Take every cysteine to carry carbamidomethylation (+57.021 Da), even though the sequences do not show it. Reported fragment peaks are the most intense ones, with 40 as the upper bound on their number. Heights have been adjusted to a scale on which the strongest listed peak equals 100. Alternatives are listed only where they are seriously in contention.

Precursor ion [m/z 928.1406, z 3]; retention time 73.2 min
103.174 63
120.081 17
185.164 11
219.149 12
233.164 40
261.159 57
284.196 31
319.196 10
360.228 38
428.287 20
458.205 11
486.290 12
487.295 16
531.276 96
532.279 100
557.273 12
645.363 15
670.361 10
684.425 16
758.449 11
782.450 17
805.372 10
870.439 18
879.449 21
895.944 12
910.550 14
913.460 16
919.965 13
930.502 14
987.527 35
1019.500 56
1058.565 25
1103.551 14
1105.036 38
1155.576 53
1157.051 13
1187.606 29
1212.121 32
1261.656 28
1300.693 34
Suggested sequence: FIVITGNPDSPLAHESDVCLSTGKPK [0.60] or another sequence or form [0.40]
Observed mass: 2781.400 Da
Peaks accounted for:
103.174 63 ?
120.081 17 imm. F
185.164 11 ?
219.149 12 ?
233.164 40 a2
261.159 57 b2
284.196 31 ?
319.196 10 ?
360.228 38 b3
428.287 20 ?
458.205 11 ?
486.290 12 ?
487.295 16 ?
531.276 96 ?
532.279 100 ?
557.273 12 ?
645.363 15 ?
670.361 10 ?
684.425 16 ?
758.449 11 ?
782.450 17 ?
805.372 10 ?
870.439 18 ?
879.449 21 ?
895.944 12 ?
910.550 14 ?
913.460 16 y17(2+)
919.965 13 ?
930.502 14 ?
987.527 35 ?
1019.500 56 y19(2+)
1058.565 25 ?
1103.551 14 ?
1105.036 38 y21(2+)
1155.576 53 y22(2+)
1157.051 13 ?
1187.606 29 ?
1212.121 32 y23(2+)
1261.656 28 y24(2+)
1300.693 34 ?

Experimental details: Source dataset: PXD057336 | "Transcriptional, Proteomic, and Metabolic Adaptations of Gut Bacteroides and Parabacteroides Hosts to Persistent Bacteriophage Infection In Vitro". The peptides result from digestion with trypsin. Fragmentation: HCD; instrument: Orbitrap Exploris 480.